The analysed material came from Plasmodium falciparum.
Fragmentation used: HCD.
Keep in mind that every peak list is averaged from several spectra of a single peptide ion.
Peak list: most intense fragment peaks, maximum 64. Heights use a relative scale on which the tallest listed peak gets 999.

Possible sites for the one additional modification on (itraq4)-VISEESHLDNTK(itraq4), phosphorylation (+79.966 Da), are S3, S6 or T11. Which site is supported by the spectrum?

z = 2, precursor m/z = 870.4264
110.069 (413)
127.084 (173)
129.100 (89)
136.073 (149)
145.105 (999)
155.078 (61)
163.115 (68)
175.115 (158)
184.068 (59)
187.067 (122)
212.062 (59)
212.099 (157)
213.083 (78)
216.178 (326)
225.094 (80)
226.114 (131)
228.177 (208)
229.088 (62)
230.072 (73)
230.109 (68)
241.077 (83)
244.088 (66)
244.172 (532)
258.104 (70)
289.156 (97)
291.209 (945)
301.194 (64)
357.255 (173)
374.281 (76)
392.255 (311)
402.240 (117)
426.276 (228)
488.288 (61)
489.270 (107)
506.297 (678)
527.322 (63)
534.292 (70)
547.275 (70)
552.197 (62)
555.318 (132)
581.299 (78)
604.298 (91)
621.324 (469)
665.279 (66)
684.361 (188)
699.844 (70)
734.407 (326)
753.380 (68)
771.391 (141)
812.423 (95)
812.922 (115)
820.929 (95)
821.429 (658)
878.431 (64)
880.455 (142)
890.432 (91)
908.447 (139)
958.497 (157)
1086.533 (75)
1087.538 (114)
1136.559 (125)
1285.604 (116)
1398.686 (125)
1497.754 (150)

Site = S3; peptide = (itraq4)-VIS(ph)EESHLDNTK(itraq4). Putting the modification on S3 matches y7 at 958.497 and y8 at 1087.538; putting it on S6 does not. A fit to y3 at 506.297, y4 at 621.324 and y5 at 734.407 is obtained with S3 and not with T11.

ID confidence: 0.99
Fragment ions:
145.105 cleaved tag
291.209 y1
506.297 y3
821.429 precursor-H3PO4 2+
244.172 b1
621.324 y4
110.069 H immonium
216.178 a1
734.407 y5
392.255 y2
426.276 b3-H3PO4
684.361 b5-H3PO4
357.255 b2
958.497 y7
771.391 b6-H3PO4
908.447 b7-H3PO4
555.318 b4-H3PO4
1398.686 y11-H3PO4
1136.559 b9-H3PO4
1285.604 y10-H3PO4
1087.538 y8
489.270 y3-NH3
604.298 y4-NH3
225.094 internal SH
230.072 internal DN
699.844 y11-H3PO4 2+
488.288 y3-H2O